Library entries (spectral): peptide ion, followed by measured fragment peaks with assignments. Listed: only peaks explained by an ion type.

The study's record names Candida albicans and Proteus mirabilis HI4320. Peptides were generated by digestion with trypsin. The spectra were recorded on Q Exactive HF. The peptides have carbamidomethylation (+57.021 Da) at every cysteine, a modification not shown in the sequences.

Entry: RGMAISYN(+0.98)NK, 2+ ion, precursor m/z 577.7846
pk 129.102 9999 y1-H2O+
pk 130.086 3073 y1-NH3+
pk 136.076 5141 immonium Y
pk 147.112 2798 y1+
pk 197.102 474 b2-NH3+
pk 244.129 1858 y2-NH3+
pk 261.156 2771 y2+
pk 345.168 506 b3+
pk 359.154 546 y3-NH3+
pk 388.213 671 a4+
pk 399.179 627 b4-NH3+
pk 416.207 1617 b4+
pk 501.296 2042 a5+
pk 529.287 1415 b5+
pk 588.325 907 a6+
pk 598.313 1027 b6-H2O+
pk 616.322 2207 b6+
pk 751.390 2176 a7+
pk 779.383 671 b7+
pk 877.385 790 b8-NH3+
pk 894.411 4641 b8+
pk 1008.445 464 b9+
Conf.: 99%

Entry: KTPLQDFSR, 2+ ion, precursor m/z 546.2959
pk 120.081 3463 immonium F
pk 158.093 1860 y1-NH3+
pk 175.119 6058 y1+
pk 212.141 695 b2-H2O+
pk 230.149 694 b2+
pk 245.126 1009 y2-NH3+
pk 262.154 674 y2+
pk 339.202 988 int(PLQ)
pk 409.221 4385 y3+
pk 524.246 1873 y4+
pk 635.284 988 y5-NH3+
pk 652.306 4501 y5+
pk 765.390 3837 y6+
pk 862.444 9999 y7+
pk 963.495 1001 y8+
Conf.: 99%